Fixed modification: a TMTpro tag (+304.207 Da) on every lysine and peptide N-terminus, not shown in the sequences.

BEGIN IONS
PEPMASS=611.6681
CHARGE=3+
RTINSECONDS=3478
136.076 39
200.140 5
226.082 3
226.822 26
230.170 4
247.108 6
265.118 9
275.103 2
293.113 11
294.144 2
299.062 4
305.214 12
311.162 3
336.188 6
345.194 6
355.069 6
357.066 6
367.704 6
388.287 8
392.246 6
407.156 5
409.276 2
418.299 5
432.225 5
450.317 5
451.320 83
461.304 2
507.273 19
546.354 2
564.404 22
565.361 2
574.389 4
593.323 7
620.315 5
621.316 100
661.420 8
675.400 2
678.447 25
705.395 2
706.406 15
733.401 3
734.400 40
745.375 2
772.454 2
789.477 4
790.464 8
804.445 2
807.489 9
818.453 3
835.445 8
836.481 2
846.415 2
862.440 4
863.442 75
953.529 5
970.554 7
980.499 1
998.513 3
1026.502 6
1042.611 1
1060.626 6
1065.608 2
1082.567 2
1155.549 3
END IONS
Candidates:
#1 SDNIEYENLK (0.99)
Modified residues: only the fixed ones
Molecular formula: C68[13C]14H131N15[15N]4O27
Monoisotopic mass: 1831.9813 Da
Error: +0.6 ppm
Explained intensity: 78%
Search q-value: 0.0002
Protein: Flagellar motor switch protein FliG (B9G79_02455, A0A1Z3N547)
Taxon: Bdellovibrio bacteriovorus
Precursor neutral mass: 1831.982 Da
Order taken from the database: none
Peak assignments: {"b3": 621.316, "y1": 451.320, "b5": 863.442, "b4": 734.400, "immonium Y": 136.076, "y3": 678.447, "y2": 564.404, "b2": 507.273, "a4": 706.406, "cleaved tag": 305.214, "internal-EY": 293.113, "internal-EY-CO": 265.118, "y4": 807.489, "y4-NH3": 790.464, "y3-NH3": 661.420, "a5": 835.445, "y5": 970.554, "a3": 593.323, "b1": 392.246, "b6": 1026.502, "internal-YEN": 407.156, "y5-NH3": 953.529, "y4-H2O": 789.477, "a6": 998.513, "b7": 1155.549, "internal-EY-H2O": 275.103, "b5-NH3": 846.415, "y6-NH3": 1082.567}

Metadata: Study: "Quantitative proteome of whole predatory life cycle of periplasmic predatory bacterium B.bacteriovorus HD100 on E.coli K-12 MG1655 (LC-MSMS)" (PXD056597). The sample derives from Bdellovibrio bacteriovorus HD100. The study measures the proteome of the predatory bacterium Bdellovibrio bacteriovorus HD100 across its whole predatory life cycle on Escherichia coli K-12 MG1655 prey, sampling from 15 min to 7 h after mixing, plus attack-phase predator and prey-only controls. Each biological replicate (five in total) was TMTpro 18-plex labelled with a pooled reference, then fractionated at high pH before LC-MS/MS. Sample conditions: strain: HD100 and K-12 MG1655; material: cell pellet; genotype: wild type; medium: Ca/HEPES buffer. Enzyme used for proteolysis: trypsin. The instrument used was Orbitrap Fusion Lumos.